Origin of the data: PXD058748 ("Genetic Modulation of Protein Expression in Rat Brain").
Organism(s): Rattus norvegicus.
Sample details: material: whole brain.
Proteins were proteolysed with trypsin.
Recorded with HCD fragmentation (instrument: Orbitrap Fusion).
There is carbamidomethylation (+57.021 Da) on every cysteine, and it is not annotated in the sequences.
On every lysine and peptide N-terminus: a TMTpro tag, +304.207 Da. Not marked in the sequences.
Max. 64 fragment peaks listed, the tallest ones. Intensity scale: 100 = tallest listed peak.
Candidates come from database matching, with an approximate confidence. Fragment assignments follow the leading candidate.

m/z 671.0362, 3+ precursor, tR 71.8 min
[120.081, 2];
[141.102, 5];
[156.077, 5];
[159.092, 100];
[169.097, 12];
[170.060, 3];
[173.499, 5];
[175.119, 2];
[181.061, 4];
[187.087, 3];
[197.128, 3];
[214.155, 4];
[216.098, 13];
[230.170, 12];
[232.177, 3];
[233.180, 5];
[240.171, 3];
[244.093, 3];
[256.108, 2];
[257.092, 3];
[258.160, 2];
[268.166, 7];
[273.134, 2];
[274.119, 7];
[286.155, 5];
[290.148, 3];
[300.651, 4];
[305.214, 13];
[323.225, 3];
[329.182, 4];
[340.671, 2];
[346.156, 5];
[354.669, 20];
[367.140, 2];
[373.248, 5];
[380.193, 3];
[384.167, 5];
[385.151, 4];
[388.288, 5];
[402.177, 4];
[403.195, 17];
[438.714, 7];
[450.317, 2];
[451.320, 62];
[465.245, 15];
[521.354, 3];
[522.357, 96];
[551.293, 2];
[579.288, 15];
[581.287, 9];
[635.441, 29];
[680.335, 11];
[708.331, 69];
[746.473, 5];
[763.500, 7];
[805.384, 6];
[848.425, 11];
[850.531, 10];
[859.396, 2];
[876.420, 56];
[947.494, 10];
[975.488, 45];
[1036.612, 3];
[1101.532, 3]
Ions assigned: y1+ 451.320 | y2+ 522.357 | y3+ 635.441 | y4+ 763.500 | y5+ 850.531 | y6+ 1036.612 | b1+ 465.245 | b2+ 579.288 | b3+ 708.331 | b4+ 805.384 | b5+ 876.420 | b6+ 975.488 | y4-NH3+ 746.473 | b5-NH3+ 859.396 | a2+ 551.293 | a3+ 680.335 | a5+ 848.425 | a6+ 947.494 | internal PA-CO 141.102 | internal PA 169.097 | internal SQ 216.098 | internal NE 244.093 | internal WS-H2O 256.108 | internal VW-CO 258.160 | internal PAV 268.166 | internal WS 274.119 | internal VW 286.155 | internal SQL 329.182 | internal WSQ-H2O 384.167 | internal WSQ 402.177 | W immonium 159.092 | whole tag 305.214
First choice: CNEPAVWSQLAK
Chance of being right: 99%
Modifications: only the fixed ones
Elemental formula: C77[13C]14H145N19[15N]4O25S
Mass error: +0.7 ppm
Explained intensity: 80%
Backbone bonds with an ion: 11 of 11
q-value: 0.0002
Protein match: Clathrin heavy chain 1 (Cltc, P11442)
Precursor neutral mass: 2010.087 Da